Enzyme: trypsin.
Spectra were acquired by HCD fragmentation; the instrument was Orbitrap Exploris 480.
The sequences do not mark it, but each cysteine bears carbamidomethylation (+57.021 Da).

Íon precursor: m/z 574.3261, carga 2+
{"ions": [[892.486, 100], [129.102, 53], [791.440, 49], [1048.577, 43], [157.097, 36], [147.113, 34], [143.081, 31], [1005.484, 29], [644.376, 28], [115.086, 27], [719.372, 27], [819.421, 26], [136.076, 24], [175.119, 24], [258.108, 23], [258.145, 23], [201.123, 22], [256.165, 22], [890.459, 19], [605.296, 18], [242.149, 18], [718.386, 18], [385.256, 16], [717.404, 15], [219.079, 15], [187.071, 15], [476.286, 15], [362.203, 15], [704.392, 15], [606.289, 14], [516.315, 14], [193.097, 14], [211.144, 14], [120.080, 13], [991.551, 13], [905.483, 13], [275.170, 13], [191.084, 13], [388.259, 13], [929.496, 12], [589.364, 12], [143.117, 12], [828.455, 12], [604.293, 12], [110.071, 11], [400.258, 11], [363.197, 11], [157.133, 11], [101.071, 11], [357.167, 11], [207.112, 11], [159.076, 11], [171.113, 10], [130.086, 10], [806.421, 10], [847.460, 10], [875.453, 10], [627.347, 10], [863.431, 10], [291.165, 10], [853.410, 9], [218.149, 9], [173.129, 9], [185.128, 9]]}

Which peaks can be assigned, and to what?
* 147.11 = y1+ +K
* 275.17 = y2+ +Q
* 388.26 = y3+ +I
* 516.32 = y4+ +Q
* 644.38 = y5+ +Q
* 791.44 = y6+ +F
* 892.49 = y7+ +T
* 991.55 = y8+ +V
* 1048.58 = y9+ +G
* 157.10 = b2+ +VG
* 256.17 = b3+ +V
* 130.09 = y1-NH3+
* 258.15 = y2-NH3+
* 627.35 = y5-NH3+
* 875.45 = y7-NH3+
* 129.10 = a2+
* 173.13 = int VT-CO
* 201.12 = int VT
* 242.15 = int QI
* 101.07 = immonium Q
* 120.08 = immonium F

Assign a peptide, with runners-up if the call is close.
VGVTFQQIQK (prob. 99%)
Probable second peptide in the scan: AADADDLLTSR [z=2] - b2+ 143.08, y1+ 175.12, b3+ 258.11, y3+ 363.20, y4+ 476.29, y5+ 589.36, y6+ 704.39, y7+ 819.42, y8+ 890.46, y9+ 1005.48